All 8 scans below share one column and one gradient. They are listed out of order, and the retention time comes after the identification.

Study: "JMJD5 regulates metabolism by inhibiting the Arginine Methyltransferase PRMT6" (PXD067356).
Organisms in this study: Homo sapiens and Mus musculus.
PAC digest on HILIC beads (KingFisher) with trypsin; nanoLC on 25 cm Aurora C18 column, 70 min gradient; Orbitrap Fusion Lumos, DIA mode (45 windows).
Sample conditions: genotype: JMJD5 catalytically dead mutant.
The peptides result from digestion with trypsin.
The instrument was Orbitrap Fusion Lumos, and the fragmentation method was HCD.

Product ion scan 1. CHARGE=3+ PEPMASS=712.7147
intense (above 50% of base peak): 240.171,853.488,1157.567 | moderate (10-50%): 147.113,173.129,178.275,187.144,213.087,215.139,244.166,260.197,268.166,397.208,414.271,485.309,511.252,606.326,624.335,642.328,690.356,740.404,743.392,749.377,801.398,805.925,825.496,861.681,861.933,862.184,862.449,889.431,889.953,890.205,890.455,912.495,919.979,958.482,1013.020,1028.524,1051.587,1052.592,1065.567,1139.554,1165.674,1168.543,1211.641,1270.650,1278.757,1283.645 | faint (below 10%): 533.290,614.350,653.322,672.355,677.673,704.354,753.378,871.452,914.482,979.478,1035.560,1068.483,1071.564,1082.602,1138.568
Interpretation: APSRQISLPDLSQEEPQLK (0.99)
Explained peaks:
ion	m/z
y1	147.113
y2	260.197
y4	485.309
b10(2+)	533.290
y5	614.350
b12-18(2+)	624.335
y11(2+)	642.328
y12-17(2+)	690.356
b7	740.404
y6	743.392
b14-17(2+)	753.378
a8	825.496
b8	853.488
y7	871.452
y8	958.482
b10	1065.567
y9	1071.564
y11	1283.645
Recorded at 38.5 min

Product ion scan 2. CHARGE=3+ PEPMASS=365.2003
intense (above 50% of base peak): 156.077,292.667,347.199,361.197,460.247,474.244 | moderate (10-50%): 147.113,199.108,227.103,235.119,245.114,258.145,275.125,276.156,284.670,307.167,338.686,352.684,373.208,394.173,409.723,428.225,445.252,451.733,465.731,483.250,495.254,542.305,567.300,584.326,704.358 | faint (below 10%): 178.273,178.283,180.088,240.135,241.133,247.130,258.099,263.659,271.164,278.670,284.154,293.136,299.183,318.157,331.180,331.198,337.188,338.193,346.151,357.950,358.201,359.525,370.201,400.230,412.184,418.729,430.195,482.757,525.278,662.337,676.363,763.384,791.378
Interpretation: RAAERHPEK (0.99)
Explained peaks:
ion	m/z
y1	147.113
internal PE-28	199.108
internal PE	227.103
internal HP	235.119
y2-18	258.145
y2	276.156
b5-17(2+)	284.154
b5(2+)	292.667
b3	299.183
b6-17(2+)	352.684
prec-17(3+)	359.525
b6(2+)	361.197
y3	373.208
a4	400.230
b7(2+)	409.723
b4	428.225
b8-17(2+)	465.731
b8(2+)	474.244
b5-17	567.300
b5	584.326
b6-17	704.358
Recorded at 3.6 min

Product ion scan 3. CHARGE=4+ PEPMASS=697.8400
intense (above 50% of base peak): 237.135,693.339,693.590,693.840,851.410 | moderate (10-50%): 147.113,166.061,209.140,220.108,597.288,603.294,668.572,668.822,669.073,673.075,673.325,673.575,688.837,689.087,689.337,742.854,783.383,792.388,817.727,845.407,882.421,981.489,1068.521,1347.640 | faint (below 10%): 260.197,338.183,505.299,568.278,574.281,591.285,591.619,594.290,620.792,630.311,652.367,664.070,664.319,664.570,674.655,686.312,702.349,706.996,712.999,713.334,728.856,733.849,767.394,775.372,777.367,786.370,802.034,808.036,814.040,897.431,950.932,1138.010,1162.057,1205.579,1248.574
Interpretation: VHTQELC[Carbamidomethyl]SREMIVHSVDDFSSALK (0.99)
Explained peaks:
ion	m/z
y1	147.113
a2	209.140
b2	237.135
y2	260.197
b3	338.183
y5	505.299
b14(3+)	574.281
y11-18(2+)	594.290
y11(2+)	603.294
b10(2+)	620.792
y6	652.367
y23(4+)	673.075
y23(4+)+i	673.325
y23(4+)+2i	673.575
b17(3+)	674.655
b11(2+)	686.312
prec-18(4+)	693.339
prec-17(4+)	693.590
prec-17(4+)+i	693.840
b18(3+)	712.999
b18(3+)+i	713.334
b12-18(2+)	733.849
b12(2+)	742.854
y7	767.394
b13-18(2+)	783.383
b13(2+)	792.388
y21(3+)	817.727
y22(3+)	851.410
y8	882.421
y9	981.489
y10	1068.521
y20(2+)	1162.057
y11	1205.579
Recorded at 39.7 min

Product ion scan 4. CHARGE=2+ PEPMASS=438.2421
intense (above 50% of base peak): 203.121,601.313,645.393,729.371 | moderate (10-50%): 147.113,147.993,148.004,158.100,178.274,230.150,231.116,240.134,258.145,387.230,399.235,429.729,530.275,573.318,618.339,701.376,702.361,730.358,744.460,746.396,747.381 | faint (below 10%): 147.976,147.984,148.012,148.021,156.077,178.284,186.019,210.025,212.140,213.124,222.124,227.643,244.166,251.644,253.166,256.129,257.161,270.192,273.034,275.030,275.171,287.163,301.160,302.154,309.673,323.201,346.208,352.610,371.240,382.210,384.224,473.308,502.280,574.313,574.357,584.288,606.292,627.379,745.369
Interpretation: LREMAQK (0.99)
Explained peaks:
ion	m/z
y1	147.113
b2-17	253.166
y2-18	257.161
y2-17	258.145
b2	270.192
y2	275.171
b5(2+)	301.160
y3	346.208
a3	371.240
b3-17	382.210
b3	399.235
prec-17(2+)	429.729
a4	502.280
b4	530.275
a5	573.318
b5-17	584.288
b5	601.313
y5	606.292
a6	701.376
b6	729.371
y6-17	745.369
Recorded at 8.8 min

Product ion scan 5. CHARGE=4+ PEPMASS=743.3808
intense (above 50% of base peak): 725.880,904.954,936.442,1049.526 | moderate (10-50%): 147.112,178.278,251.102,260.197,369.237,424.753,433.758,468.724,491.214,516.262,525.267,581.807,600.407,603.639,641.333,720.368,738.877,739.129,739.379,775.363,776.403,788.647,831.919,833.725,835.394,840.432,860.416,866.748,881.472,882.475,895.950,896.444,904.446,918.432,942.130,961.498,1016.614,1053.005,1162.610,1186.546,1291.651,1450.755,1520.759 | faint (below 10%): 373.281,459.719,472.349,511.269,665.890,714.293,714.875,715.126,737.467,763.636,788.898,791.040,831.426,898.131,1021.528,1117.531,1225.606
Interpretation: DYTRALDTLLEQTPKEDDEHQVIIK (0.99)
Explained peaks:
ion	m/z
y1	147.112
a2	251.102
y2	260.197
y6(2+)	369.237
y3	373.281
y7-18(2+)	424.753
y7(2+)	433.758
b8-18(2+)	459.719
b8(2+)	468.724
y4	472.349
b9-18(2+)	516.262
b9(2+)	525.267
b10(2+)	581.807
y5	600.407
y15(3+)	603.639
y16(3+)	641.333
internal PKEDDE	714.293
b6	720.368
y12(2+)	725.880
y6	737.467
prec-18(4+)	738.877
prec-17(4+)	739.129
prec-17(4+)+i	739.379
y13(2+)	776.403
b20(3+)	791.040
y14-18(2+)	831.426
y14-17(2+)	831.919
b21(3+)	833.725
b7	835.394
y14(2+)	840.432
b22(3+)	866.748
y15-18(2+)	895.950
y15-17(2+)	896.444
b23(3+)	904.446
y15(2+)	904.954
b8-18	918.432
b8	936.442
b24(3+)	942.130
y16(2+)	961.498
a9	1021.528
b9	1049.526
b18(2+)	1053.005
b19(2+)	1117.531
b10	1162.610
y10	1225.606
b11	1291.651
y12	1450.755
b13	1520.759
Recorded at 43.9 min

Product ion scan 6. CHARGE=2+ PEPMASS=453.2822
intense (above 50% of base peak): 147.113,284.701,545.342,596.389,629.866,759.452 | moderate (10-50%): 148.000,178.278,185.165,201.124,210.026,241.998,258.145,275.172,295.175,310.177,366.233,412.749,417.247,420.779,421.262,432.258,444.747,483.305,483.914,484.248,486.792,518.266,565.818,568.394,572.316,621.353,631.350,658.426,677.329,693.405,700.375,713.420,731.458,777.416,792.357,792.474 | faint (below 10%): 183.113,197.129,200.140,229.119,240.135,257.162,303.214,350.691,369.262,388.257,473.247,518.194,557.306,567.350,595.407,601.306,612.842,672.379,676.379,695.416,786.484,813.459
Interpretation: LVRNIYK (0.98)
Explained peaks:
ion	m/z
y1	147.113
a2	185.165
y2	310.177
b3	369.262
b4	483.305
a5	568.394
b5	596.389
y5-17	676.379
y5	693.405
a6	731.458
b6	759.452
y6	792.474
Recorded at 19.9 min

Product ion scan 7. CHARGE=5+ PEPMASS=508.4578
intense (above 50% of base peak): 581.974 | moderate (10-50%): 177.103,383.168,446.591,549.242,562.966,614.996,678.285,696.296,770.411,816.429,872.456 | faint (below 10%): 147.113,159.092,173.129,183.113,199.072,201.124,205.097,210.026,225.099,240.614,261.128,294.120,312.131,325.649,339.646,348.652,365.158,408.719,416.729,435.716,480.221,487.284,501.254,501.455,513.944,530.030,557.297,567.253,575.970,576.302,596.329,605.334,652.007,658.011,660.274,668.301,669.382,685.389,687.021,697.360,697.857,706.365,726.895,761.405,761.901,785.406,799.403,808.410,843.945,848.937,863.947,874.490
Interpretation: SHSAPSEVGFSDARHVTVRNAWK (0.99)
Explained peaks:
ion	m/z
y1	147.113
W immonium	159.092
internal VT-28	173.129
internal GF-28	177.103
internal VT-18	183.113
internal VT	201.124
internal GF	205.097
b2	225.099
b5(2+)	240.614
b3-18	294.120
b3	312.131
b7-18(2+)	339.646
b7(2+)	348.652
b4-18	365.158
b4	383.168
y11(3+)	446.591
b5	480.221
y8(2+)	487.284
y13(3+)	513.944
b6-18	549.242
y14(3+)	562.966
b6	567.253
y15(3+)	581.974
y16(3+)	614.996
y17(3+)	658.011
a7	668.301
y11(2+)	669.382
b7-18	678.285
y18(3+)	687.021
b7	696.296
y12(2+)	726.895
y13-18(2+)	761.405
y13-17(2+)	761.901
y13(2+)	770.411
y14(2+)	843.945
y15-17(2+)	863.947
y15(2+)	872.456
y7	874.490
Recorded at 28.4 min

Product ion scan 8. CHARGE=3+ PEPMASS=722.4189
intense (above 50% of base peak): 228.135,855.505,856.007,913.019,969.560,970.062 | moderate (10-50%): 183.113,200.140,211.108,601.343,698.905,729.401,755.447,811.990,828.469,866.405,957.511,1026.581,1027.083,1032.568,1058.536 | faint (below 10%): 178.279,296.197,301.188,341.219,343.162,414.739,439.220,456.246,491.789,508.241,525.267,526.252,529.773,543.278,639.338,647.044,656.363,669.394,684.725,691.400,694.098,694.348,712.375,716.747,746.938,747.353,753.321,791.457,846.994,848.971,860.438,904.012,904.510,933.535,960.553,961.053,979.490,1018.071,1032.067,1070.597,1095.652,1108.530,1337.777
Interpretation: LNLDSIIGRLLEVQGSRPGK (0.99)
Explained peaks:
ion	m/z
a2	200.140
b2-17	211.108
b2	228.135
y3	301.188
b3	341.219
internal NLD	343.162
y8(2+)	414.739
b4-17	439.220
b4	456.246
b9(2+)	491.789
b5-18	525.267
b5-17	526.252
b5	543.278
y6	601.343
b6-17	639.338
b6	656.363
b12(2+)	669.394
y19(3+)	684.725
y13(2+)	698.905
y7-17	712.375
prec-17(3+)	716.747
y7	729.401
y14-17(2+)	746.938
y14(2+)	755.447
y15(2+)	811.990
y8	828.469
y16-17(2+)	846.994
y16(2+)	855.505
y16(2+)+i	856.007
y17-18(2+)	904.012
y17-17(2+)	904.510
y17(2+)	913.019
y9	957.511
y18-18(2+)	960.553
y18-17(2+)	961.053
y18(2+)	969.560
y18(2+)+i	970.062
y19-17(2+)	1018.071
y19(2+)	1026.581
y19(2+)+i	1027.083
y10	1070.597
b10	1095.652
b12	1337.777
Recorded at 53.3 min